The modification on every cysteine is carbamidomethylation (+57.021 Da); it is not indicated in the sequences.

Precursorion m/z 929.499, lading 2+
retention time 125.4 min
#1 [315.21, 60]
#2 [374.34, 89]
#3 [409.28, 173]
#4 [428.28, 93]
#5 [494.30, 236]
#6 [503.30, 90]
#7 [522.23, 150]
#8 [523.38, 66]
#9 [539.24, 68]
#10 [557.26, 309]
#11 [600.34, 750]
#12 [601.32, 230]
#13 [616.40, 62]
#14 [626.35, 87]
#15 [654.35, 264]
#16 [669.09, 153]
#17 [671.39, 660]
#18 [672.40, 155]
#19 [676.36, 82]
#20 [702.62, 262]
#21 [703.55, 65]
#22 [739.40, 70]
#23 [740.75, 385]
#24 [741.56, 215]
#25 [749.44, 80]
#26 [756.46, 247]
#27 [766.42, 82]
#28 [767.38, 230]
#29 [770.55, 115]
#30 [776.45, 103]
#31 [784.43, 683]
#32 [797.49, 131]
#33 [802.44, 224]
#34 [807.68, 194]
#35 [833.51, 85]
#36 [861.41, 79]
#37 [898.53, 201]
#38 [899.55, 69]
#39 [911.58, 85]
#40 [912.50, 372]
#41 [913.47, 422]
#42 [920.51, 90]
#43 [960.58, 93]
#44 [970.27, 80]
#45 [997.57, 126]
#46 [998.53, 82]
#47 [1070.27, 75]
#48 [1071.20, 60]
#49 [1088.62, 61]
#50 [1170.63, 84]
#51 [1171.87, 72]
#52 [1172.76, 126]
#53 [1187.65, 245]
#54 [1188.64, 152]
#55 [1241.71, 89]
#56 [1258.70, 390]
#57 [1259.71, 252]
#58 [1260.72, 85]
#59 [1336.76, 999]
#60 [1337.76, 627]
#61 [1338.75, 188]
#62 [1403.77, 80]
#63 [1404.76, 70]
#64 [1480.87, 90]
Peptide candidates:
#1 FFNIPEIVQVAPQNNK (high)
PTMs: none
Calculated monoisotopic mass: 1856.9785 Da
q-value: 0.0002
Measured neutral mass: 1856.983 Da
Order not shown by the fragments: F1-N3, P5-I7, Q13-K16
Fragment matches:
b3 409.28
a4 494.30
y4 503.30
b4 522.23
b4 M+1 523.38
y5 600.34
y6-NH3 654.35
y12^2+ 669.09
y6 671.39
y6 M+1 672.40
y7 770.55
a7 833.51
b7 861.41
y8 898.53
y8 M+1 899.55
precursor-H2O^2+ 920.51
b8 960.58
y9 997.57
y9 M+1 998.53
b9 1088.62
b10-NH3 1170.63
b10 1187.65
b10 M+1 1188.64
b11-NH3 1241.71
b11 1258.70
b11 M+1 1259.71
y12 1336.76
y12 M+1 1337.76

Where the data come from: The material is from Magallana gigas. The sample: material: gill mitochondria; extract: phosphoprotein-enriched mitochondrial proteins. Enzyme used for proteolysis: trypsin. The data were collected using CID fragmentation. Low-resolution MS/MS; allow 0.5 m/z on fragment masses.